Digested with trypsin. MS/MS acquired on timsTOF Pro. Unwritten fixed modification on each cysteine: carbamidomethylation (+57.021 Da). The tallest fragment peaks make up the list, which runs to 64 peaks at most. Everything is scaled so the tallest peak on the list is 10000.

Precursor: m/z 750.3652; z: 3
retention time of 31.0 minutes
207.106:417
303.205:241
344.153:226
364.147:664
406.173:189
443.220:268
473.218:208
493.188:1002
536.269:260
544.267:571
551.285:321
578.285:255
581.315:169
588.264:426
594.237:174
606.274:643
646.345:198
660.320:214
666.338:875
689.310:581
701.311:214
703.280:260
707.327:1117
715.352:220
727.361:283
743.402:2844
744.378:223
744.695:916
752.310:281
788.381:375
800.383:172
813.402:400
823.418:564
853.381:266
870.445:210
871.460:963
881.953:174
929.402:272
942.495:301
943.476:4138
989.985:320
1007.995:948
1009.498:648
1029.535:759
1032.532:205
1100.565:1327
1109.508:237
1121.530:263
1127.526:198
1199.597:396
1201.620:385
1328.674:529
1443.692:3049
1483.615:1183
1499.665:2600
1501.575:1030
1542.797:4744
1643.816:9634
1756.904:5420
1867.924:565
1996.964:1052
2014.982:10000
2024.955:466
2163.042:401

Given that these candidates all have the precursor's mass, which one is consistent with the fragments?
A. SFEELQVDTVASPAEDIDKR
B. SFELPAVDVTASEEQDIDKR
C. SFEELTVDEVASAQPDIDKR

C = SFEELTVDEVASAQPDIDKR. Count of matched b and y ions: 10 for A, 6 for B and 17 for C.

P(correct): 99%
Assignments: b3 = 364.147, b4 = 493.188, b5-H2O = 588.264, b5 = 606.274, y5 = 646.345, b6-H2O = 689.310, b6 = 707.327, y6 = 743.402, p-NH3+++ = 744.695, b7-H2O = 788.381, y15-H2O++ = 813.402, y16-NH3++ = 870.445, y7 = 871.460, y8 = 942.495, y17++ = 943.476, y18++ = 1007.995, y9 = 1029.535, y10 = 1100.565, y12 = 1328.674, y13 = 1443.692, y15 = 1643.816, y16 = 1756.904, y17-H2O = 1867.924, y18-H2O = 1996.964, y18 = 2014.982